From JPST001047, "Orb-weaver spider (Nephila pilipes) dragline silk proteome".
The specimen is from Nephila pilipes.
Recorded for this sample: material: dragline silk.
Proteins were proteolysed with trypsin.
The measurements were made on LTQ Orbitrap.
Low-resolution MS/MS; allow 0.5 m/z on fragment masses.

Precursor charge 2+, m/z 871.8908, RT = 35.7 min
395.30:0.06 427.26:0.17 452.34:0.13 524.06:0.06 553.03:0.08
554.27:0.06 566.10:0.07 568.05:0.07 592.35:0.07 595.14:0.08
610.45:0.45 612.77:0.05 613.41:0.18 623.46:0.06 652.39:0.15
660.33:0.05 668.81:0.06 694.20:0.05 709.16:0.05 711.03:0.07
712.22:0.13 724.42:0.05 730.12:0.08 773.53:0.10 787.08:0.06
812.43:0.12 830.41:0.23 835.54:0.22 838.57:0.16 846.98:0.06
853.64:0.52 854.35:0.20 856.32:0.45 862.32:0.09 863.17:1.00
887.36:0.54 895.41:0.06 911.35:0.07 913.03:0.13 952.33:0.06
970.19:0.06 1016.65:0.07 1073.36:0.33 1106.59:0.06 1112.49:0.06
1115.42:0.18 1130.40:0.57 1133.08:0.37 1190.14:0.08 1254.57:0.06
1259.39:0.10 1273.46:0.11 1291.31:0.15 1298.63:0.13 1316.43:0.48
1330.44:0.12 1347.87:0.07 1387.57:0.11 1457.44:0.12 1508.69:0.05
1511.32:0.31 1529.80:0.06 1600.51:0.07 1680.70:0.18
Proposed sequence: AAAAAAGEGGEGGYGTGYGR, secure
PTMs: none | Elemental formula: C72H107N23O28 | Calculated monoisotopic mass: 1741.7656 Da | Error: +0.8 ppm | Matched intensity: 66% | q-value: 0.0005 | From protein: Major ampullate spidroin 3B variant 1 (MaSp3B1, A0A8X6QY90) | Residues: 641-660 | Protein's organism: Nephila pilipes | Peptide ends: one end was not made by the enzyme | Residues whose order the peaks leave open: G10-E11, G19-R20
Ions assigned: 395.30 is y3; 427.26 is b6; 452.34 is y4; 553.03 is y5; 592.35 is y6-18; 595.14 is b8-18; 610.45 is y6; 613.41 is b8; 652.39 is b9-18; 694.20 is y15^2; 709.16 is b10-18; 730.12 is y16^2; 773.53 is y7; 812.43 is y8-18; 830.41 is y8; 856.32 is b11; 863.17 is precursor-18^2; 887.36 is y9; 895.41 is b12-18; 952.33 is b13-18; 970.19 is b13; 1073.36 is y11; 1112.49 is y12-18; 1115.42 is b14-18; 1130.40 is y12; 1259.39 is y13; 1273.46 is b16-18; 1291.31 is b16; 1316.43 is y14; 1330.44 is b17-18; 1387.57 is y15; 1511.32 is b18; 1600.51 is y18